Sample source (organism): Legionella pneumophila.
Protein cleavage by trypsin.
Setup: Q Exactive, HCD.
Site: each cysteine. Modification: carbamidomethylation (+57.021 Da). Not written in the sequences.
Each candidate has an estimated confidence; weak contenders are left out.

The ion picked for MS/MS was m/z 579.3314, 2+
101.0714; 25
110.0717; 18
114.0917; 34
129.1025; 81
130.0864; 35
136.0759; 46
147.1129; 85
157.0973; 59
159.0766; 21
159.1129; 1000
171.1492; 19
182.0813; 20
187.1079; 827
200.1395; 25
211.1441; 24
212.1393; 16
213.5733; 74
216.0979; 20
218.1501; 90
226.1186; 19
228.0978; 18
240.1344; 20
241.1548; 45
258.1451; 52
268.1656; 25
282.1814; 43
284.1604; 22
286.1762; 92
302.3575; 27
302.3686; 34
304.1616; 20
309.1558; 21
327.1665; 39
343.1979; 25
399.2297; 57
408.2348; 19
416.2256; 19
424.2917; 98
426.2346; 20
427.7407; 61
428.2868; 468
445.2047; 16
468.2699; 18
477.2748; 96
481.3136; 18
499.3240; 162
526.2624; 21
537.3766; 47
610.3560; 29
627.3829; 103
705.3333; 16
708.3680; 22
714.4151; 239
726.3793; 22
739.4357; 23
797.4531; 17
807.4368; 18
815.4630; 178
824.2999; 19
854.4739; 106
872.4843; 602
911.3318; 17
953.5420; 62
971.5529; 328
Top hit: SVVGTSQAPLAK (99%)
Mods: none
Intensity explained: 86%
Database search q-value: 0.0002
Observed mass: 1156.648 Da
Order not shown by the fragments: S1-V2, P9-L10
Peaks accounted for:
101.0714; 25 immonium Q
110.0717; 18 ?
114.0917; 34 ?
129.1025; 81 y1-H2O
130.0864; 35 y1-NH3
136.0759; 46 ?
147.1129; 85 y1
157.0973; 59 int VG
159.0766; 21 int GT
159.1129; 1000 a2
171.1492; 19 ?
182.0813; 20 ?
187.1079; 827 b2
200.1395; 25 y2-H2O
211.1441; 24 int PL
212.1393; 16 ?
213.5733; 74 ?
216.0979; 20 int SQ
218.1501; 90 y2
226.1186; 19 ?
228.0978; 18 ?
240.1344; 20 int VGT-H2O
241.1548; 45 ?
258.1451; 52 int VGT
268.1656; 25 b3-H2O
282.1814; 43 int APL
284.1604; 22 ?
286.1762; 92 b3
302.3575; 27 ?
302.3686; 34 ?
304.1616; 20 ?
309.1558; 21 ?
327.1665; 39 ?
343.1979; 25 b4
399.2297; 57 y8-H2O^2
408.2348; 19 y8^2
416.2256; 19 ?
424.2917; 98 ?
426.2346; 20 b5-H2O
427.7407; 61 y9-H2O^2
428.2868; 468 y4
445.2047; 16 ?
468.2699; 18 ?
477.2748; 96 y10-H2O^2
481.3136; 18 ?
499.3240; 162 y5
526.2624; 21 ?
537.3766; 47 ?
610.3560; 29 y6-NH3
627.3829; 103 y6
705.3333; 16 ?
708.3680; 22 ?
714.4151; 239 y7
726.3793; 22 ?
739.4357; 23 ?
797.4531; 17 y8-H2O
807.4368; 18 ?
815.4630; 178 y8
824.2999; 19 ?
854.4739; 106 y9-H2O
872.4843; 602 y9
911.3318; 17 ?
953.5420; 62 y10-H2O
971.5529; 328 y10